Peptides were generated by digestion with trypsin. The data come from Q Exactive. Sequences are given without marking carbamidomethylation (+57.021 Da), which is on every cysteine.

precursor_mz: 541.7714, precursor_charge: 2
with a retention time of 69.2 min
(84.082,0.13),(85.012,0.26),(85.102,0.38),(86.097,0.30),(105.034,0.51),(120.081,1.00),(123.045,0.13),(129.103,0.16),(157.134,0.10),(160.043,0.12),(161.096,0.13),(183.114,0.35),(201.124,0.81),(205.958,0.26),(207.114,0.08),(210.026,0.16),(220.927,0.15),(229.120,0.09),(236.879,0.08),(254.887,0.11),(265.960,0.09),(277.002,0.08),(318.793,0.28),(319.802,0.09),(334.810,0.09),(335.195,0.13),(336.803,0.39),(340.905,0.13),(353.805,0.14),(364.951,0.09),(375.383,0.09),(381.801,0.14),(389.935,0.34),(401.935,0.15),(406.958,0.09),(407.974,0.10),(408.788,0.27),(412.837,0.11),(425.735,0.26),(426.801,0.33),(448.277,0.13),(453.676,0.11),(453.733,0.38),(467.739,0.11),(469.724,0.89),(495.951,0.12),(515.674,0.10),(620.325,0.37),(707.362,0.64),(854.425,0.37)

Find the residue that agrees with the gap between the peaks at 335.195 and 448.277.
A residue mass of 113.084, that of leucine or isoleucine (L/I), matches the observed gap of 113.082.

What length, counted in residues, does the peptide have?
Length: 10 residues.

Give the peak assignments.
84.082 (immonium K-NH3), 86.097 (immonium L/I), 120.081 (immonium F), 129.103 (y1-H2O), 201.124 (a2), 229.120 (b2), 335.195 (y3), 448.277 (y4), 620.325 (y6), 707.362 (y7), 854.425 (y8)

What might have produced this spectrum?
EVFSGDLTSK - 99%

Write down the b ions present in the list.
b2.